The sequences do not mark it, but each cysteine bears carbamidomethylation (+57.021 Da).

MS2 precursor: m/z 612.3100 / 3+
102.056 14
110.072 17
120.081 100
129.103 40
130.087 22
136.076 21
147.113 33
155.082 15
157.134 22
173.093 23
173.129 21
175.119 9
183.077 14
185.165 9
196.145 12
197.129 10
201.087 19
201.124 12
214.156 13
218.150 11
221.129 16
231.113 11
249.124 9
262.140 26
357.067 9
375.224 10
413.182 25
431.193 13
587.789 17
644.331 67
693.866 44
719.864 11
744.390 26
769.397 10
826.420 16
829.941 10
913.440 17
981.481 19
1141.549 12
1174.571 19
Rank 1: EAFTVIDQN[Deamidated]RDGIIDK (about even) / EAFTVIDQ[Deamidated]NRDGIIDK (about even)
Observed mass: 1833.908 Da
Fragment ions, taking the likeliest candidate:
* 147.113 = y1
* 262.140 = y2
* 375.224 = y3
* 1174.571 = y10
* 587.789 = y10++
* 644.331 = y11++
* 693.866 = y12++
* 744.390 = y13++
* 201.087 = b2
* 129.103 = y1-H2O
* 130.087 = y1-NH3
* 183.077 = b2-H2O
* 431.193 = b4-H2O
* 102.056 = a1
* 173.093 = a2
* 173.129 = int(TV-CO)
* 201.124 = int(TV)
* 221.129 = int(FT-CO)
* 231.113 = int(FT-H2O)
* 249.124 = int(FT)
* 120.081 = imm(F)

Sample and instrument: The biological source of the sample is Homo sapiens. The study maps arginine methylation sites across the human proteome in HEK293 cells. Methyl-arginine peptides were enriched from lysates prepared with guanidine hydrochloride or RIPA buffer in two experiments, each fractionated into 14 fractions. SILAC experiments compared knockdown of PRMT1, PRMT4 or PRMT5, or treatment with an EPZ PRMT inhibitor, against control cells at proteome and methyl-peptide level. Recorded for this sample: strain: HEK293; material: cells; fraction: 10. Cleaved with trypsin. Peptide fragmentation: HCD.